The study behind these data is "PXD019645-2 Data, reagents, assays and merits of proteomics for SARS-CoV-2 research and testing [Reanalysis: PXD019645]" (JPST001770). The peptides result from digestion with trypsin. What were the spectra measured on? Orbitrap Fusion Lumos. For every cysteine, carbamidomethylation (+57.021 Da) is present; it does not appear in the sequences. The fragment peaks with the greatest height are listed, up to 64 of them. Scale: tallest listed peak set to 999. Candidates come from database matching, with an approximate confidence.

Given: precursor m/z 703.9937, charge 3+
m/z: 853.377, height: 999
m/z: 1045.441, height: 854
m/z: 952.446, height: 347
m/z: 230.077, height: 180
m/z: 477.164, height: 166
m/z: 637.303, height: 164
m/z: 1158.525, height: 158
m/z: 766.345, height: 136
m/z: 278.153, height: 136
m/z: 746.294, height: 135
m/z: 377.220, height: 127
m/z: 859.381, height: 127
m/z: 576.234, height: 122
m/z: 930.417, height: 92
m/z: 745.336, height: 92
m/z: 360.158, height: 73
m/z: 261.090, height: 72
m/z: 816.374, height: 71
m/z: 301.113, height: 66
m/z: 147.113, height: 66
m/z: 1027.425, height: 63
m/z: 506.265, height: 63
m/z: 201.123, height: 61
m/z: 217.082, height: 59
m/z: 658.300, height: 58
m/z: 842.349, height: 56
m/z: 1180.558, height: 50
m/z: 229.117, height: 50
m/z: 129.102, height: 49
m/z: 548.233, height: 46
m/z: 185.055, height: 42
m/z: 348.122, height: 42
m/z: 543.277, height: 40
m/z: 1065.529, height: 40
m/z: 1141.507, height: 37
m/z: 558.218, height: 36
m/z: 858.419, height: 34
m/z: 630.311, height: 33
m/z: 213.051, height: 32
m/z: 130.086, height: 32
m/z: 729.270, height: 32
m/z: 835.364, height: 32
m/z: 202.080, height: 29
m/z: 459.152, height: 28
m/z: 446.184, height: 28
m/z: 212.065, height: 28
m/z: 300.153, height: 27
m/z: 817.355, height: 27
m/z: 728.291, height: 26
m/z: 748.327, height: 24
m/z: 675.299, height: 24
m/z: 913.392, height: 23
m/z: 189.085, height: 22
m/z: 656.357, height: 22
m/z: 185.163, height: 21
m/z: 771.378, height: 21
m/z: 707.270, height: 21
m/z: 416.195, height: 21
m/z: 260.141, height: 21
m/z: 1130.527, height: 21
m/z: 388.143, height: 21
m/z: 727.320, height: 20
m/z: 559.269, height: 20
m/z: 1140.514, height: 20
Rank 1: DNASDKDLADLVSEMEVMK (0.99)
Calculated monoisotopic mass: 2108.9606 Da
Error: -0.6 ppm
Cleavages seen: 15 of 18
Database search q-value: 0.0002
Measured neutral mass: 2108.959 Da
Explained peaks: 147.113 [y1] | 278.153 [y2] | 377.220 [y3] | 506.265 [y4] | 637.303 [y5] | 766.345 [y6] | 853.377 [y7] | 952.446 [y8] | 1065.529 [y9] | 1180.558 [y10] | 230.077 [b2] | 301.113 [b3] | 388.143 [b4] | 746.294 [b7] | 859.381 [b8] | 930.417 [b9] | 1045.441 [b10] | 1158.525 [b11] | 129.102 [y1-H2O] | 130.086 [y1-NH3] | 260.141 [y2-H2O] | 835.364 [y7-H2O] | 212.065 [b2-H2O] | 213.051 [b2-NH3] | 729.270 [b7-NH3] | 842.349 [b8-NH3] | 913.392 [b9-NH3] | 1027.425 [b10-H2O] | 1140.514 [b11-H2O] | 1141.507 [b11-NH3] | 202.080 [a2] | 1130.527 [a11] | 189.085 [internal SE-CO] | 201.123 [internal DL-CO] | 217.082 [internal SE] | 229.117 [internal DL] | 261.090 [internal EM] | 300.153 [internal DLA] | 348.122 [internal SEM] | 360.158 [internal MEV] | 446.184 [internal SDKD] | 477.164 [internal SEME]